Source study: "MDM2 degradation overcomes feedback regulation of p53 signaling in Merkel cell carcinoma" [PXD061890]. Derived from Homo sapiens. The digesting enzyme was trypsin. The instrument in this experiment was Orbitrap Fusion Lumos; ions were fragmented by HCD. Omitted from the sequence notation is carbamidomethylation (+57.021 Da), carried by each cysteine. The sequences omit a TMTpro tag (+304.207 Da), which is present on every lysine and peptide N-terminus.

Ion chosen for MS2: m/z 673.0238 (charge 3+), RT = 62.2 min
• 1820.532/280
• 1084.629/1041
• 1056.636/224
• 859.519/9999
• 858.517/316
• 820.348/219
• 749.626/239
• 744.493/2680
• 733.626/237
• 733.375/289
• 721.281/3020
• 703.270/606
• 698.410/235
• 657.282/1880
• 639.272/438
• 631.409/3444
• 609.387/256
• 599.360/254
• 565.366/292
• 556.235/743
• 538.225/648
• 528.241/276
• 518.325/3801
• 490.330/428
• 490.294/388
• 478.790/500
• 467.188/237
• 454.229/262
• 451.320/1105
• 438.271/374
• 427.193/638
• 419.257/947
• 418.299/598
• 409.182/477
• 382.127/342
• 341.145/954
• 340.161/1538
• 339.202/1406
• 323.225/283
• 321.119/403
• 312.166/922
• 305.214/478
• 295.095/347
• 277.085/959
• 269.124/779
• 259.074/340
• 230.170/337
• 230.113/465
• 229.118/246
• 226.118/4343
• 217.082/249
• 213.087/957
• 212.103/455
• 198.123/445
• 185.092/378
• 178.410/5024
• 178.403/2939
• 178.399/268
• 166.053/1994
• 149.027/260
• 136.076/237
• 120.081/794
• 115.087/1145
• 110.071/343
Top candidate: NVLLDPQLVPGGGASEM(+15.99) 99%
Modifications: oxidation on M17
Chemical formula: C81[13C]7H146N20[15N]2O29S
Monoisotopic mass: 2016.0522 Da
Explained intensity: 68%
Backbone bonds with an ion: 11 of 16
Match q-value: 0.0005
Source protein: T-complex protein 1 subunit gamma (CCT3, P49368)
Taxon: Homo sapiens
Identified fragments:
• 1820.532/280 "?"
• 1084.629/1041 "b7"
• 1056.636/224 "a7"
• 859.519/9999 "b5"
• 858.517/316 "?"
• 820.348/219 "y9"
• 749.626/239 "?"
• 744.493/2680 "b4"
• 733.626/237 "?"
• 733.375/289 "?"
• 721.281/3020 "y8"
• 703.270/606 "y8-H2O"
• 698.410/235 "?"
• 657.282/1880 "y8-CH4SO"
• 639.272/438 "?"
• 631.409/3444 "b3"
• 609.387/256 "?"
• 599.360/254 "?"
• 565.366/292 "?"
• 556.235/743 "?"
• 538.225/648 "?"
• 528.241/276 "?"
• 518.325/3801 "b2"
• 490.330/428 "a2"
• 490.294/388 "?"
• 478.790/500 "?"
• 467.188/237 "?"
• 454.229/262 "internal LDPQ"
• 451.320/1105 "?"
• 438.271/374 "internal PQLV"
• 427.193/638 "internal PGGGAS"
• 419.257/947 "b1"
• 418.299/598 "?"
• 409.182/477 "?"
• 382.127/342 "y3"
• 341.145/954 "internal DPQ"
• 340.161/1538 "internal PGGGA"
• 339.202/1406 "internal PQL"
• 323.225/283 "?"
• 321.119/403 "?"
• 312.166/922 "?"
• 305.214/478 "whole tag"
• 295.095/347 "y2"
• 277.085/959 "y2-H2O"
• 269.124/779 "internal PGGG"
• 259.074/340 "?"
• 230.170/337 "?"
• 230.113/465 "?"
• 229.118/246 "internal LD"
• 226.118/4343 "internal PQ"
• 217.082/249 "internal SE"
• 213.087/957 "internal DP"
• 212.103/455 "internal PGG"
• 198.123/445 "internal PQ-CO"
• 185.092/378 "internal DP-CO"
• 178.410/5024 "?"
• 178.403/2939 "?"
• 178.399/268 "?"
• 166.053/1994 "y1"
• 149.027/260 "?"
• 136.076/237 "?"
• 120.081/794 "?"
• 115.087/1145 "?"
• 110.071/343 "?"